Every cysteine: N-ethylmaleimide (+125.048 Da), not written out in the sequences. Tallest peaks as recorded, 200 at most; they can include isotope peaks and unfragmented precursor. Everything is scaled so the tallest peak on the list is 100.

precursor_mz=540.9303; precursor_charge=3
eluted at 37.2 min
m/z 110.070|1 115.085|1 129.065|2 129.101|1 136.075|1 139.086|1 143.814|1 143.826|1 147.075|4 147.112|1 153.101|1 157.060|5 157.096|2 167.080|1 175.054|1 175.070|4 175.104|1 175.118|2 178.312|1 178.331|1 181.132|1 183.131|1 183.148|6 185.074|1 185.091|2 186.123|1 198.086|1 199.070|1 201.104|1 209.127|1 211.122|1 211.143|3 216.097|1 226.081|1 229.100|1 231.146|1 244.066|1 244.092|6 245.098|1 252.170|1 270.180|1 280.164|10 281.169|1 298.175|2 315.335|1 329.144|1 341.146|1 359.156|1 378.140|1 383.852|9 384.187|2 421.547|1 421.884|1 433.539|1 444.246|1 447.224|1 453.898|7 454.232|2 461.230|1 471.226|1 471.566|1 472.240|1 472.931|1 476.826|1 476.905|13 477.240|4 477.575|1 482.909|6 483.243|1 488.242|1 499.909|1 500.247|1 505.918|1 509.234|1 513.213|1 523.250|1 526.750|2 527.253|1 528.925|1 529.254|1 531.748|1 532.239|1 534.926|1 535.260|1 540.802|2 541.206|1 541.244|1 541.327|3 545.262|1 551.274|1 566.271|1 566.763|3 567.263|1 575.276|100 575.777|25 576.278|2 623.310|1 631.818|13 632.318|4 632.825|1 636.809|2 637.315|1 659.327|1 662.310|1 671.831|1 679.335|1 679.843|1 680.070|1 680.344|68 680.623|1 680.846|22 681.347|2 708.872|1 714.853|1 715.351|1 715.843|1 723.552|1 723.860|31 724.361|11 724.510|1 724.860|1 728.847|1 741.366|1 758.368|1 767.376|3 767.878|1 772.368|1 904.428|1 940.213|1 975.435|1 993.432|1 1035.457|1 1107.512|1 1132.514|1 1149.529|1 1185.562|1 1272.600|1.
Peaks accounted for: 175.118 -> y(1) +R; 488.242 -> y(4) +PSE; 461.230 -> y(7)^2 +YNR; 526.750 -> y(8)^2 +M; 575.276 -> y(9)^2 +P; 631.818 -> y(10)^2 +L; 680.344 -> y(11)^2 +P; 453.898 -> y(11)^3; 723.860 -> y(12)^2 +S; 482.909 -> y(12)^3; 767.376 -> y(13)^2 +S; 175.070 -> b(2) +SS; 359.156 -> b(4) +SP; 472.240 -> b(5) +L; 741.366 -> y(6)-NH3; 904.428 -> y(7)-NH3; 1035.457 -> y(8)-NH3; 1132.514 -> y(9)-NH3; 566.271 -> y(9)-H2O^2; 566.763 -> y(9)-NH3^2; 623.310 -> y(10)-NH3^2; 671.831 -> y(11)-NH3^2; 714.853 -> y(12)-H2O^2; 758.368 -> y(13)-H2O^2; 157.060 -> b(2)-H2O; 244.092 -> b(3)-H2O; 341.146 -> b(4)-H2O; 147.075 -> a(2); 444.246 -> a(5); 534.926 -> parent-H2O^3; 157.096 -> SP-CO internal; 167.080 -> SP-H2O internal; 183.148 -> PL-CO internal; 185.091 -> SP internal; 201.104 -> PM-CO internal; 211.143 -> PL internal; 229.100 -> PM internal; 280.164 -> SPL-H2O internal; 298.175 -> SPL internal; 662.310 -> PMYNR internal; 136.075 -> imm Y; 281.169 -> SPL-H2O internal 13C; 454.232 -> y(11)^3 13C; 483.243 -> y(12)^3 13C; 527.253 -> y(8)^2 13C; 535.260 -> parent-H2O^3 13C; 567.263 -> y(9)-NH3^2 13C; 575.777 -> y(9)^2 13C; 576.278 -> y(9)^2 13C2; 632.318 -> y(10)^2 13C; 632.825 -> y(10)^2 13C2; 680.846 -> y(11)^2 13C; 681.347 -> y(11)^2 13C2; 715.351 -> y(12)-H2O^2 13C; 724.361 -> y(12)^2 13C; 724.860 -> y(12)^2 13C2; 767.878 -> y(13)^2 13C
Candidate: SSSPLPMYNRPSER (prob. 0.99)
Modifications: none
Molecular formula: C68H109N21O23S
Explained intensity: 84%
Bonds covered: 9 of 13
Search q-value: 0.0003
Precursor neutral mass: 1619.769 Da

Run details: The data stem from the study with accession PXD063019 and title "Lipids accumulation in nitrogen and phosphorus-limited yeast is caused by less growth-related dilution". The study's record names Yarrowia lipolytica and Rhodotorula toruloides. Recorded for this sample: strain: IFO0880; material: cells; method: label-free data-dependent acquisition, Orbitrap Fusion Lumos. The protein sample was treated with trypsin for digestion. Peptide fragmentation: HCD.